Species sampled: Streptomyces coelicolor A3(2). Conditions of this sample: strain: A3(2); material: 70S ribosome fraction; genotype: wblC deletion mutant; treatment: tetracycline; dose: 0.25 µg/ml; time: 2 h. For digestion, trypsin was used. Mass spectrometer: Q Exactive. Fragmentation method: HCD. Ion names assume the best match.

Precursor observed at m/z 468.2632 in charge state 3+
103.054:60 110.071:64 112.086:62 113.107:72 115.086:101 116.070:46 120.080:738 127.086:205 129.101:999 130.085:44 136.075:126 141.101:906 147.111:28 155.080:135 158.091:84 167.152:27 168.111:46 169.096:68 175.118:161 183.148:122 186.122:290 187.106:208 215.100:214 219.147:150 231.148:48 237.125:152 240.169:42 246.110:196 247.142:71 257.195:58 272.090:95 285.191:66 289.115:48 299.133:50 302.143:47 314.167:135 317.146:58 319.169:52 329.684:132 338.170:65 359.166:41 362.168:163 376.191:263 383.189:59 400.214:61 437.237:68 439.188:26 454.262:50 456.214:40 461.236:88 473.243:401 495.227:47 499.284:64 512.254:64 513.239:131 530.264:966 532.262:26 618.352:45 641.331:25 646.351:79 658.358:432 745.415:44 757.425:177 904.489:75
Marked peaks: 175.118 -> y1, 319.169 -> y3, 376.191 -> y4, 473.243 -> y5, 237.125 -> y5++, 530.264 -> y6, 658.358 -> y7, 329.684 -> y7++, 757.425 -> y8, 904.489 -> y9, 186.122 -> b1, 285.191 -> b2, 400.214 -> b3, 499.284 -> b4, 646.351 -> b5, 745.415 -> b6, 158.091 -> y1-NH3, 302.143 -> y3-NH3, 359.166 -> y4-NH3, 456.214 -> y5-NH3, 512.254 -> y6-H2O, 513.239 -> y6-NH3, 641.331 -> y7-NH3, 383.189 -> b3-NH3, 257.195 -> a2, 618.352 -> a5, 127.086 -> GP-CO internal, 155.080 -> GP internal, 187.106 -> VD-CO internal, 215.100 -> VD internal, 219.147 -> VF-CO internal, 247.142 -> VF internal, 299.133 -> GPGS internal, 314.167 -> VDV internal, 362.168 -> DVF internal, 461.236 -> VDVF internal, 112.086 -> immonium R-NH3, 120.080 -> immonium F
Proposed peptide: [Carbamidomethyl]-KVDVFVKGPGSGR - 65%; alternatively K[Carbamidomethyl]VDVFVKGPGSGR - 25%
The fragments leave the site open.
Protein match: Small ribosomal subunit protein uS11 (rpsK, P72403); Residues: 86-98; Species: Streptomyces coelicolor; Observed mass: 1401.768 Da